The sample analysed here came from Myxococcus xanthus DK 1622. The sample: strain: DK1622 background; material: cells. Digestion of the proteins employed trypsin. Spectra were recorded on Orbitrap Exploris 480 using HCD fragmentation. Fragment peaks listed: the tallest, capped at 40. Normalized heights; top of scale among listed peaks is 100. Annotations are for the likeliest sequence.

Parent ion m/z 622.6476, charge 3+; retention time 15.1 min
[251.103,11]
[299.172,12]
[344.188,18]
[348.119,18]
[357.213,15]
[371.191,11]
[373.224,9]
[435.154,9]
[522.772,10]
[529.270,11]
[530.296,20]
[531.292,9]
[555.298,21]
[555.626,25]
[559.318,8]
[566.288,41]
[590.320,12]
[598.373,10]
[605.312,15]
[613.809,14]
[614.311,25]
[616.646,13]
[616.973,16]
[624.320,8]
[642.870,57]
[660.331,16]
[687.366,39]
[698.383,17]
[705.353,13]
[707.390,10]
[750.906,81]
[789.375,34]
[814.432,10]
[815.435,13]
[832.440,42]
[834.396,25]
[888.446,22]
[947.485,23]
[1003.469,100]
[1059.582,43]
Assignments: 590.320 [y5] | 687.366 [y6] | 344.188 [y6^2+] | 1059.582 [y9] | 530.296 [y9^2+] | 642.870 [y11^2+] | 707.390 [y12^2+] | 750.906 [y13^2+] | 832.440 [y14^2+] | 555.298 [y14^3+] | 698.383 [y12-H2O^2+] | 348.119 [b3-H2O] | 435.154 [b4-H2O] | 616.646 [precursor-H2O^3+] | 616.973 [precursor-NH3^3+] | 251.103 [internal SY] | 373.224 [internal KPF] | 598.373 [internal PKPFK]
ID: DSYSEPKPFKPNEVTK
Assignment confidence: 90%
Modifications: none
Monoisotopic mass: 1864.9207 Da
Error: +0.1 ppm
Bonds covered: 7 of 15
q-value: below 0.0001
Observed mass: 1864.921 Da
Order taken from the database: D1-S2, P6-K7, P8-K10, N12-K16
Probably co-isolated: LKDVEEELNR/2 at m/z 622.83, with 357.213 [b3] | 531.292 [y4] | 660.331 [y5] | 789.375 [y6] | 888.446 [y7] | 1003.469 [y8]